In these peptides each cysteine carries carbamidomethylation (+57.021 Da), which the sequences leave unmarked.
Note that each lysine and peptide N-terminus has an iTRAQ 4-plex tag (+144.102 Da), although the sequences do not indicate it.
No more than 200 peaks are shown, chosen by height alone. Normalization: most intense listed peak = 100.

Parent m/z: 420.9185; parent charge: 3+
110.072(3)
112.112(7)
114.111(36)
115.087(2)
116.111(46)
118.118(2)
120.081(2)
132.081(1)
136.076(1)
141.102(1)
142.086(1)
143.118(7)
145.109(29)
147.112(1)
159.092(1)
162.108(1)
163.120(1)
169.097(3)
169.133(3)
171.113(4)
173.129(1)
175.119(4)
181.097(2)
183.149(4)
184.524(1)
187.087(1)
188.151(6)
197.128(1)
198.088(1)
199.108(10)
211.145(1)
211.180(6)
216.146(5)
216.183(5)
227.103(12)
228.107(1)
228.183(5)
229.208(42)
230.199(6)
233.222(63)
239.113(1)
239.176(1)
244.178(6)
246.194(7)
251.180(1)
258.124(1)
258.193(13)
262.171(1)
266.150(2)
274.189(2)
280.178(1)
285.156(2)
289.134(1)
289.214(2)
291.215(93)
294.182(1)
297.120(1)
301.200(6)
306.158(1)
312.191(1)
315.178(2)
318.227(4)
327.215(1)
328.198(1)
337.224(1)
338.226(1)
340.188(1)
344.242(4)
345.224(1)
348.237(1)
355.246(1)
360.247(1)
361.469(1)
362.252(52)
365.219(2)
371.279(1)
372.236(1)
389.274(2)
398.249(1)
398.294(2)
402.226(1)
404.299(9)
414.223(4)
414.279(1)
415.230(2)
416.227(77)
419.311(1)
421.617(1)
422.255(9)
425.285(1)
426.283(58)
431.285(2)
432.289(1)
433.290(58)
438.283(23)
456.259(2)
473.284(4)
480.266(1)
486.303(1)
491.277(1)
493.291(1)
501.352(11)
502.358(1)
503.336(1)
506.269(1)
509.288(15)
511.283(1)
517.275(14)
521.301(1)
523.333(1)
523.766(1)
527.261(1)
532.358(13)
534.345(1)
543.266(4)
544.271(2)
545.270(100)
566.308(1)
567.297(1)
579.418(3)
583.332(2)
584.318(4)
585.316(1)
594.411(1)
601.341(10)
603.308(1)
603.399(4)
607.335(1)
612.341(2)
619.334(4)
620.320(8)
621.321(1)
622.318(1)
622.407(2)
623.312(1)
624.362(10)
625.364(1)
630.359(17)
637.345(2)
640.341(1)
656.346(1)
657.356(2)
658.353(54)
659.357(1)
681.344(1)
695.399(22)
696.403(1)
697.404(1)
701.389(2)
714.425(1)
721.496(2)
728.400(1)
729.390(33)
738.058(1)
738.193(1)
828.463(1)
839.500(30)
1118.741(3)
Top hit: VGDELAVAAK 99%
Mods: only the fixed ones
Chemical formula: C50[13C]6H97N13[15N]2O17
Calculated monoisotopic mass: 1259.7329 Da
Precursor error: +0.6 ppm
Backbone bonds with an ion: 9 of 9
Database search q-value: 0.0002
Taxon: Neisseria gonorrhoeae
Order not shown by the fragments: none
Labelled peaks: 545.270 [b4], 291.215 [y1], 416.227 [b3], 433.290 [y3], 658.353 [b5], 362.252 [y2], 116.111 [tag reporter], 114.111 [tag reporter], 729.390 [b6], 145.109 [cleaved tag], 630.359 [a5], 509.288 [y9++], 517.275 [a4], 532.358 [y4], 143.118 [internal AV-CO], 244.178 [b1], 301.200 [b2], 216.183 [a1], 171.113 [internal AV], 344.242 [y2-H2O], 603.399 [y5], 274.189 [y1-NH3], 640.341 [b5-H2O], 659.357 [b5 iso1], 828.463 [b7], 345.224 [y2-NH3], 527.261 [b4-H2O]

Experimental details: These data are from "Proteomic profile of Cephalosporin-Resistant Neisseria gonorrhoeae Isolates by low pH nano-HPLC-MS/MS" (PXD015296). The sample derives from Neisseria gonorrhoeae. The sample: material: cells; medium: GC agar; time: 20 h growth; extract: whole-cell lysate, tryptic peptides; itraq channels: reference strain ATCC 49226 (114) and three cephalosporin-resistant clinical isolates (115, 116, 117). Digested with trypsin. Note that the instrument was Q Exactive.